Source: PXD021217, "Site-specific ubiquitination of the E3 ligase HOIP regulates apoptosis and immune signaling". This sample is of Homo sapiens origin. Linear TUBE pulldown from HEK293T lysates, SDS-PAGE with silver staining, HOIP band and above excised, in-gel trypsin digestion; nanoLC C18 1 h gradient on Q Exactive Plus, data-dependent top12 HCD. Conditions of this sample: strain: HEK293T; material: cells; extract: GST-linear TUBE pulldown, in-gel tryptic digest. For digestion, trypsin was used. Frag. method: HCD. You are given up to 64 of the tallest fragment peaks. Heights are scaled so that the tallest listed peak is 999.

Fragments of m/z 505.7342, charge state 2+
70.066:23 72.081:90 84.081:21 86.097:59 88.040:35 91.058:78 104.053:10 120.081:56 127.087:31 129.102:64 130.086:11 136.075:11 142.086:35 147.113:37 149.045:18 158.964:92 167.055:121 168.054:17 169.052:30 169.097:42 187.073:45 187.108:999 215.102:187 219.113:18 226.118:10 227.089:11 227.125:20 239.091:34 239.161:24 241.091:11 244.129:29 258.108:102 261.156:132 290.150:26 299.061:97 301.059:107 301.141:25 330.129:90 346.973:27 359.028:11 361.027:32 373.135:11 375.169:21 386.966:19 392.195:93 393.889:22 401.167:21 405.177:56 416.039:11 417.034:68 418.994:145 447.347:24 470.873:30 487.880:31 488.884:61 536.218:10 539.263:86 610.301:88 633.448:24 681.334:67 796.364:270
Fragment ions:
| m/z | ion |
|---|---|
| 147.113 | y1 |
| 261.156 | y2 |
| 392.195 | y3 |
| 539.263 | y4 |
| 610.301 | y5 |
| 681.334 | y6 |
| 796.364 | y7 |
| 215.102 | b2 |
| 330.129 | b3 |
| 401.167 | b4 |
| 129.102 | y1-18 |
| 130.086 | y1-17 |
| 244.129 | y2-17 |
| 375.169 | y3-17 |
| 88.040 | a1 |
| 187.108 | a2 |
| 187.073 | int(DA) |
| 219.113 | int(AF) |
| 258.108 | int(DAA) |
| 290.150 | int(AAF) |
| 405.177 | int(DAAF) |
| 72.081 | imm. V |
| 84.081 | imm. K-17 |
| 104.053 | imm. M |
| 120.081 | imm. F |
Peptide matches:
  DVDAAFMNK (99%)
Modified residues: none; Elemental formula: C43H67N11O15S; Monoisotopic mass: 1009.4539 Da; Precursor error: -0.0 ppm; Intensity explained: 65%; Bond coverage: 7 of 8; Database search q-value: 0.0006; Order not fixed by the main ion series: D1-V2